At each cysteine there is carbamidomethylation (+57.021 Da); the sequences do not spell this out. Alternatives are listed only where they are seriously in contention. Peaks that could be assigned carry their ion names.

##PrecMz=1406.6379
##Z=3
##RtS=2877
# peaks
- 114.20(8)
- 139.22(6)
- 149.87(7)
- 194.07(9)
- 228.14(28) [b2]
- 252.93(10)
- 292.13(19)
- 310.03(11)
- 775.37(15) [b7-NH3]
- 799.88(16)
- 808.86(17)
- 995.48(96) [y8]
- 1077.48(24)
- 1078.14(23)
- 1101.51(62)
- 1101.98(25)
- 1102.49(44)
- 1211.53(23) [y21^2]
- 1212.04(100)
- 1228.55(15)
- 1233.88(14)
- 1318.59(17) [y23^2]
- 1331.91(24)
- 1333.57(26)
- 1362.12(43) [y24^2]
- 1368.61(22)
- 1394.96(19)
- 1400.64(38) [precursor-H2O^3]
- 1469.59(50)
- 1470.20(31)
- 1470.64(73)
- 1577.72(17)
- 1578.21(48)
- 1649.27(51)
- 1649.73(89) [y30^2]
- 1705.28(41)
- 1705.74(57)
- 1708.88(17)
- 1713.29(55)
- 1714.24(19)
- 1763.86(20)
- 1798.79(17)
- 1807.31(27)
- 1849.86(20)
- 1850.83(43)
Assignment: LNYQSSVQGSSQSQ[Deamidated]STLGYSSSSQQSSQYHPSHQAHRY
Match probability: 0.20
Alternatives: LNYQSSVQGSSQSQSTLGYSSSSQQSSQYHPSHQAHRY at M+1 [0.20]; LNYQSSVQGSSQ[Deamidated]SQSTLGYSSSSQQSSQYHPSHQAHRY [0.10]; another sequence or form [0.50]
Measured neutral mass: 4216.892 Da

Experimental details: The sample was obtained from Homo sapiens. The fragments were produced by HCD.